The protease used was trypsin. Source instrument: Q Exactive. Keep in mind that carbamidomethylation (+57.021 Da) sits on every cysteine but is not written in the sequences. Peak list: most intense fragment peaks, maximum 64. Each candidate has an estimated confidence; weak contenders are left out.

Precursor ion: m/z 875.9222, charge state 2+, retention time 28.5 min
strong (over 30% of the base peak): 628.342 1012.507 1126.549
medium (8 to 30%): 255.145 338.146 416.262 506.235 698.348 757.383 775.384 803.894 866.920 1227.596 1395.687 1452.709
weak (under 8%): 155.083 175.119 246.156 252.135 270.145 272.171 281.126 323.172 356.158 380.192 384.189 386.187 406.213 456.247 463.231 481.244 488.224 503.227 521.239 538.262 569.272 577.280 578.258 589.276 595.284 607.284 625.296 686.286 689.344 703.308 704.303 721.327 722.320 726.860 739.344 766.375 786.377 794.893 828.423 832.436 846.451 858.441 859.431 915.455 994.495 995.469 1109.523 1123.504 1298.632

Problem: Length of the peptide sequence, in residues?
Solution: 19 residues long.

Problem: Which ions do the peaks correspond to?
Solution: 155.08: int GP, 175.12: y1, 246.16: y2, 252.14: int PGP, 270.15: int PAT, 281.13: b4-H2O, 323.17: int PGPA, 338.15: b5-H2O, 356.16: b5, 384.19: int PATN, 416.26: y4, 481.24: int PATNP, 506.24: b7-H2O, 538.26: int PGPATN, 607.28: b8-H2O, 625.30: b8, 628.34: y6, 689.34: y14-H2O²⁺, 698.35: y14²⁺, 721.33: b9-H2O, 726.86: y15²⁺, 739.34: b9, 757.38: y7, 766.38: y16-H2O²⁺, 775.38: y16²⁺, 794.89: y17-H2O²⁺, 803.89: y17²⁺, 828.42: y8, 866.92: parent-H2O²⁺, 915.46: y9, 994.50: y10-H2O, 1012.51: y10, 1109.52: y11-NH3, 1123.50: b13, 1126.55: y11, 1227.60: y12, 1298.63: y13, 1395.69: y14, 1452.71: y15

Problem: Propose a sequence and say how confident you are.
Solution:
1) GSGPGPATNPSAEPDGLAR, probability 99%

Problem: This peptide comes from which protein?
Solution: Uncharacterized protein (FRAAL3575, Q0RJU2), residues 42 to 60.

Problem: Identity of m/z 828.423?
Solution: That peak, m/z 828.423, is y8: the last 8 residues (AEPDGLAR), charge 1+.

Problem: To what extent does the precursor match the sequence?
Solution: The calculated value is m/z 875.9214, and the resulting error is +0.9 ppm.